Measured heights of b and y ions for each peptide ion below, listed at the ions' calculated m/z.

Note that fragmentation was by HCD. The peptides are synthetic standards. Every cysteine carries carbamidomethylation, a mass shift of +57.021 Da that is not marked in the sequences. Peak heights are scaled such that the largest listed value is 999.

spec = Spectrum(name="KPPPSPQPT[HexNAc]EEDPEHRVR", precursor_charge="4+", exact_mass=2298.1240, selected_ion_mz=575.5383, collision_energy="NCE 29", peakList={226.155: (190, "b2"), 284.177: (90, "y4(2+)"), 366.706: (60, "b7(2+)"), 397.225: (999, "y6(2+)"), 454.738: (50, "y7(2+)"), 507.293: (160, "b5"), 519.260: (80, "y8(2+)"), 583.781: (60, "y9(2+)"), 732.404: (110, "b7"), 784.371: (50, "y11(2+)"), 793.443: (90, "y6")})

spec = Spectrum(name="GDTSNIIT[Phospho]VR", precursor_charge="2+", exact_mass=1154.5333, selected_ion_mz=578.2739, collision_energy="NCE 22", peakList={173.056: (30, "b2"), 175.119: (300, "y1"), 274.103: (120, "b3"), 274.187: (140, "y2"), 361.135: (70, "b4"), 398.210: (40, "y6(2+)"), 441.726: (60, "y7(2+)"), 455.201: (460, "y3"), 475.178: (80, "b5"), 492.250: (240, "y8(2+)"), 549.763: (40, "y9(2+)"), 568.285: (999, "y4"), 588.262: (390, "b6"), 681.370: (300, "y5"), 701.346: (160, "b7"), 795.412: (340, "y6"), 882.444: (240, "y7"), 981.429: (30, "b9"), 983.492: (30, "y8")})

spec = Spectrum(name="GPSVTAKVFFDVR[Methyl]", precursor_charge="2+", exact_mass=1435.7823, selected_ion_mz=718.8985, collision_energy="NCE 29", peakList={155.081: (20, "b2"), 189.135: (50, "y1"), 242.114: (40, "b3"), 288.203: (999, "y2"), 341.182: (30, "b4"), 513.267: (30, "b6"), 548.811: (70, "y9(2+)"), 598.345: (40, "y10(2+)"), 641.362: (30, "b7"), 697.367: (150, "y5"), 740.430: (170, "b8"), 796.435: (240, "y6"), 887.499: (30, "b9"), 924.530: (140, "y7"), 995.567: (200, "y8"), 1096.615: (320, "y9"), 1149.594: (450, "b11"), 1282.715: (30, "y11")})

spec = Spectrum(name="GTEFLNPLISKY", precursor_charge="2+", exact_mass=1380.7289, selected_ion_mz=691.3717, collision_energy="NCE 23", peakList={159.076: (130, "b2"), 182.081: (80, "y1"), 288.119: (220, "b3"), 310.176: (240, "y2"), 397.208: (999, "y3"), 435.187: (250, "b4"), 510.292: (270, "y4"), 547.816: (40, "y9(2+)"), 548.271: (310, "b5"), 600.835: (50, "b11(2+)"), 612.337: (160, "y10(2+)"), 623.376: (30, "y5"), 662.314: (230, "b6"), 662.861: (20, "y11(2+)"), 720.429: (689, "y6"), 759.367: (20, "b7"), 834.472: (639, "y7"), 872.451: (110, "b8"), 947.556: (360, "y8"), 985.535: (310, "b9"), 1072.567: (80, "b10"), 1094.625: (290, "y9"), 1200.662: (20, "b11"), 1223.667: (90, "y10")})

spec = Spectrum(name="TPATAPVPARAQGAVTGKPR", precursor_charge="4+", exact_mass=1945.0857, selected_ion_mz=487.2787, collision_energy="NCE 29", peakList={199.108: (140, "b2"), 229.148: (10, "y4(2+)"), 270.145: (110, "b3"), 272.172: (40, "y2"), 279.672: (100, "y5(2+)"), 329.206: (20, "y6(2+)"), 371.193: (30, "b4"), 436.921: (130, "y13(3+)"), 442.230: (120, "b5"), 457.288: (110, "y4"), 502.295: (260, "y15(3+)"), 525.974: (70, "y16(3+)"), 539.282: (30, "b6"), 558.336: (190, "y5"), 559.657: (30, "y17(3+)"), 581.322: (30, "b12(2+)"), 583.336: (10, "y18(3+)"), 606.352: (30, "y12(2+)"), 609.833: (70, "b13(2+)"), 638.351: (30, "b7"), 645.352: (50, "b14(2+)"), 654.878: (999, "y13(2+)"), 657.404: (30, "y6"), 704.413: (50, "y14(2+)"), 752.939: (330, "y15(2+)"), 788.458: (60, "y16(2+)")})

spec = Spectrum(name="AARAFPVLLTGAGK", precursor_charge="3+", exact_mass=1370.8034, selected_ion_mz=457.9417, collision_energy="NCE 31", peakList={147.113: (70, "y1"), 204.134: (220, "y2"), 259.148: (90, "b5(2+)"), 273.666: (20, "y6(2+)"), 275.171: (120, "y3"), 299.183: (30, "b3"), 307.674: (999, "b6(2+)"), 332.193: (370, "y4"), 357.208: (60, "b7(2+)"), 370.220: (30, "b4"), 413.750: (50, "b8(2+)"), 428.269: (30, "y9(2+)"), 433.241: (789, "y5"), 517.288: (819, "b5"), 546.325: (639, "y6"), 614.341: (20, "b6"), 659.409: (609, "y7"), 713.409: (779, "b7"), 758.477: (60, "y8"), 826.493: (330, "b8"), 855.530: (10, "y9"), 939.577: (20, "b9")})

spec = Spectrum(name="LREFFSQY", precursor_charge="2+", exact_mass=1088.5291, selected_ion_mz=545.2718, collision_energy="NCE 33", peakList={182.081: (999, "y1"), 310.140: (60, "y2"), 399.235: (230, "b3"), 546.303: (220, "b4"), 693.372: (549, "b5"), 780.404: (659, "b6"), 908.462: (729, "b7")})

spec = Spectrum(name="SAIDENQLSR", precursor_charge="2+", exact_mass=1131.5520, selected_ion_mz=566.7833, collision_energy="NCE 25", peakList={159.076: (230, "b2"), 175.119: (70, "y1"), 262.151: (210, "y2"), 272.160: (170, "b3"), 373.693: (10, "y6(2+)"), 375.235: (120, "y3"), 387.187: (100, "b4"), 431.207: (20, "y7(2+)"), 487.749: (629, "y8(2+)"), 503.294: (90, "y4"), 516.230: (50, "b5"), 523.267: (50, "y9(2+)"), 617.337: (280, "y5"), 630.273: (10, "b6"), 746.379: (240, "y6"), 758.332: (20, "b7"), 861.406: (999, "y7"), 871.416: (100, "b8"), 974.490: (260, "y8")})

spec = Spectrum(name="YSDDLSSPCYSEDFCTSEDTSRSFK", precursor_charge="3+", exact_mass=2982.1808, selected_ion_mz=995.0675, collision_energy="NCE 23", peakList={251.103: (108, "b2"), 366.130: (54, "b3"), 481.157: (162, "b4"), 594.241: (135, "b5"), 681.273: (81, "b6"), 768.305: (81, "b7"), 790.338: (54, "y13(2+)"), 898.376: (108, "y15(2+)"), 979.907: (54, "y16(2+)"), 1108.449: (999, "y18(2+)"), 1151.965: (567, "y19(2+)"), 1195.481: (729, "y20(2+)"), 1252.023: (135, "y21(2+)"), 1309.536: (135, "y22(2+)"), 1367.050: (108, "y23(2+)"), 1410.566: (27, "y24(2+)")})

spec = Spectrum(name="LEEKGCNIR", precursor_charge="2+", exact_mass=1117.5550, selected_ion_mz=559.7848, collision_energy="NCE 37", peakList={175.119: (230, "y1"), 243.134: (320, "b2"), 288.203: (50, "y2"), 374.200: (220, "y6(2+)"), 402.246: (70, "y3"), 438.721: (120, "y7(2+)"), 503.243: (60, "y8(2+)"), 562.277: (130, "y4"), 619.298: (999, "y5"), 747.393: (410, "y6"), 876.436: (569, "y7"), 944.451: (50, "b8"), 1005.478: (140, "y8")})

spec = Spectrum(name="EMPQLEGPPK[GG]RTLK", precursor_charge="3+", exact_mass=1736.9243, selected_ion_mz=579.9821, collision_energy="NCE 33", peakList={147.113: (60, "y1"), 260.197: (20, "y2"), 261.090: (60, "b2"), 361.245: (20, "y3"), 428.772: (10, "y6(2+)"), 477.298: (140, "y7(2+)"), 505.809: (330, "y8(2+)"), 517.346: (40, "y4"), 570.330: (200, "y9(2+)"), 626.872: (559, "y10(2+)"), 690.902: (320, "y11(2+)"), 739.428: (999, "y12(2+)"), 759.484: (20, "y5"), 856.536: (130, "y6"), 953.589: (140, "y7"), 1010.611: (240, "y8"), 1139.653: (120, "y9"), 1252.737: (120, "y10")})